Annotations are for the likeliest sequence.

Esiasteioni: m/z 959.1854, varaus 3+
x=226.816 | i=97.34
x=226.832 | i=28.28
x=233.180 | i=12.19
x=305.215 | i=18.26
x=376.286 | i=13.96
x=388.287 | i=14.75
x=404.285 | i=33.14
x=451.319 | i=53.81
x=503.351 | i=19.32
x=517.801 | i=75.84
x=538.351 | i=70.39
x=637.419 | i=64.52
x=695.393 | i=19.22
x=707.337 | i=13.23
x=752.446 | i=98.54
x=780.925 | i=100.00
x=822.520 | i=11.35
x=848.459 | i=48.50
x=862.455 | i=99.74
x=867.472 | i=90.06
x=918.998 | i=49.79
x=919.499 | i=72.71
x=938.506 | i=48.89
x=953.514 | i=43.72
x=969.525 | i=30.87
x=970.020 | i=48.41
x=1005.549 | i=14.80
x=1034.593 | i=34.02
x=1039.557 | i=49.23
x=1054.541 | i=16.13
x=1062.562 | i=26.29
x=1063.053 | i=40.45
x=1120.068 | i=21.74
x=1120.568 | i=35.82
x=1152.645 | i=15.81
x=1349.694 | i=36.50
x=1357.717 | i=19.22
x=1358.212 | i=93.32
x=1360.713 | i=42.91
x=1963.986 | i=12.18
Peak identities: 451.32 [y1 +K(tmtpro)], 538.35 [y2 +S], 637.42 [y3 +V], 752.45 [y4 +D], 867.47 [y5 +N(deam)], 938.51 [y6 +A], 1039.56 [y7 +T], 1152.65 [y8 +L], 404.29 [b1 +(tmtpro)-V], 503.35 [b2 +V], 822.52 [b4 +YR], 1034.59 [b6 +PD], 517.80 [b6++], 695.39 [b9++ +INQ], 780.93 [b11++ +GN], 862.46 [b12++ +Y], 919.00 [b13++ +L], 969.53 [b14++ +T], 1062.56 [b16++ +AN(deam)], 1120.07 [b17++ +D], 376.29 [a1], 953.51 [precursor-NH3+++], 305.22 [whole tag], 919.50 [b13++ iso1], 970.02 [b14++ iso1], 1120.57 [b17++ iso1]
Top candidate: (tmtpro)-VVYRPDINQGNYLTAN(deam)DVSK(tmtpro)
Confidence: 0.99
Modifications: a TMTpro tag on the N-terminus, deamidation on N16 and a TMTpro tag on K20; Elemental formula: C115[13C]14H205N29[15N]4O40; Mass error: -1.0 ppm; Intensity explained: 72%

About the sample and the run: Proteolytic enzyme: trypsin. Source instrument: Orbitrap Fusion Lumos.